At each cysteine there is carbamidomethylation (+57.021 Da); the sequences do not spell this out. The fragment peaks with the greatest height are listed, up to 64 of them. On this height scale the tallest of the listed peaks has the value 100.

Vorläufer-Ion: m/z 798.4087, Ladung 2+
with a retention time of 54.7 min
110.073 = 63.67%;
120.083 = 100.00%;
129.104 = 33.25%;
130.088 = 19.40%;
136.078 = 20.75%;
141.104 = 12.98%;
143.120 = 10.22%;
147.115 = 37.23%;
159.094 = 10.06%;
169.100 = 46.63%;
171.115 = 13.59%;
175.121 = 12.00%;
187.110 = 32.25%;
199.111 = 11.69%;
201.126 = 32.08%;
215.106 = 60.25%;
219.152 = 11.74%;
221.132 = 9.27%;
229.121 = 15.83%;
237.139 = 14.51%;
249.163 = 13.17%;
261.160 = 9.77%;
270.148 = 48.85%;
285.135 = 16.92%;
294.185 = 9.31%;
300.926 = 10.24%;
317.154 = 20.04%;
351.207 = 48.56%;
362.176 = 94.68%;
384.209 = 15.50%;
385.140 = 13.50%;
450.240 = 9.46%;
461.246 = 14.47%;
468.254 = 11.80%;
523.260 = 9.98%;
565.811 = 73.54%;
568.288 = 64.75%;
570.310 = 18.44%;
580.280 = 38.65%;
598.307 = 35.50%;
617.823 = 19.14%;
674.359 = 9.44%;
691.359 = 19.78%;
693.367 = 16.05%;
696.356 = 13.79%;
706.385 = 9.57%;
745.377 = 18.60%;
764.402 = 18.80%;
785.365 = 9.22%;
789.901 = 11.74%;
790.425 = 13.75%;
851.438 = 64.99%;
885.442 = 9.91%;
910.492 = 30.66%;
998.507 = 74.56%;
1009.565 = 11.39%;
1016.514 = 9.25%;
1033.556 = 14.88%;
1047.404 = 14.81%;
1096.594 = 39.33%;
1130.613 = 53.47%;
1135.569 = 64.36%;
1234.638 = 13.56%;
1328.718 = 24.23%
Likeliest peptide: DVFVHFSAIGGDGFK (confidence 0.99)
Modifications: none | Theoretical neutral mass: 1594.7780 Da | Precursor error: +15.6 ppm | Matched intensity: 62% | Bonds covered: 12 of 14 | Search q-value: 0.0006 | Peptide ends: one end was not made by the enzyme | Residues whose order the peaks leave open: D1-V2, G11-D12
Peak assignments: [(147.115, "y1 +K"), (294.185, "y2 +F"), (351.207, "y3 +G"), (523.260, "y5 +GD"), (580.280, "y6 +G"), (693.367, "y7 +I"), (764.402, "y8 +A"), (851.438, "y9 +S"), (998.507, "y10 +F"), (1135.569, "y11 +H"), (568.288, "y11++"), (1234.638, "y12 +V"), (617.823, "y12++"), (691.359, "y13++ +F"), (215.106, "b2 +DV"), (362.176, "b3 +F"), (461.246, "b4 +V"), (598.307, "b5 +H"), (745.377, "b6 +F"), (129.104, "y1-H2O"), (130.088, "y1-NH3"), (885.442, "b8-H2O"), (187.110, "a2"), (570.310, "a5"), (789.901, "p-NH3++"), (143.120, "internal-IG-CO"), (171.115, "internal-IG"), (237.139, "internal-VH"), (384.209, "internal-FVH"), (110.073, "imm(H)"), (120.083, "imm(F)")]

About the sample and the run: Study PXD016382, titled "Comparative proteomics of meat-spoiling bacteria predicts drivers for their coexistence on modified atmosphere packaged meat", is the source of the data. Conditions of this sample: material: bacterial cells; medium: meat simulation medium; time: exponential growth phase. Digestion enzyme: trypsin. Spectra were recorded on Q Exactive HF-X using HCD fragmentation.